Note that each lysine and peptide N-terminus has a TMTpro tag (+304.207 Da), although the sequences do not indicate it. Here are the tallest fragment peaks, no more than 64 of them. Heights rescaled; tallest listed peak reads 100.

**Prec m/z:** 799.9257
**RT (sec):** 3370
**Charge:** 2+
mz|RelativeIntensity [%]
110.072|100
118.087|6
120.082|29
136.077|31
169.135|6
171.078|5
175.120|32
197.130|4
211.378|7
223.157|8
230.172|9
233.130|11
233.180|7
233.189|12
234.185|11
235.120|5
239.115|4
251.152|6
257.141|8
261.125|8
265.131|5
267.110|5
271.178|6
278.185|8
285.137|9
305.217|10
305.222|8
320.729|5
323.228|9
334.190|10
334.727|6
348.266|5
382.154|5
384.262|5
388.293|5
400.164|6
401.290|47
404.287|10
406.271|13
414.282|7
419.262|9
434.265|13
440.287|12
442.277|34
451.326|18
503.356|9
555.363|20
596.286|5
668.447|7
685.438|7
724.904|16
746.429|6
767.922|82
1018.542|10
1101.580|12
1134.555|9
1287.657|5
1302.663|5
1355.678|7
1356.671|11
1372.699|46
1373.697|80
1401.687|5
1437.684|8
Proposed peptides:
1. EM[Oxidation]GNTVMDIIR (confidence 90%)
Chemical formula: C60[13C]7H116N16[15N]2O22S2
Explained intensity: 24%
Cleavages seen: 4 of 10
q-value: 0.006
Protein match: CD82 antigen (Cd82, P40237)
Organism: Mus musculus
Neutral mass: 1597.837 Da
Stretches of unproven order: E1-M2, G3-T5, V6-D8
Peak annotations: 175.120 = y1, 271.178 = y2-NH3, 305.217 = intact tag, 384.262 = y3-NH3, 401.290 = y3, 746.429 = y6, 767.922 = parent-CH4SO(2+), 1018.542 = y9, 1101.580 = y10-CH4SO, 1134.555 = b8-CH4SO

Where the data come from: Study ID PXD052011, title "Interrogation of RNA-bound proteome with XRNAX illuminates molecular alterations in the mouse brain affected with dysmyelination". Sample source (organism): Mus musculus. Experimental condition: material: whole brain. Proteins were digested with trypsin. Instrument: Q Exactive HF-X, HCD.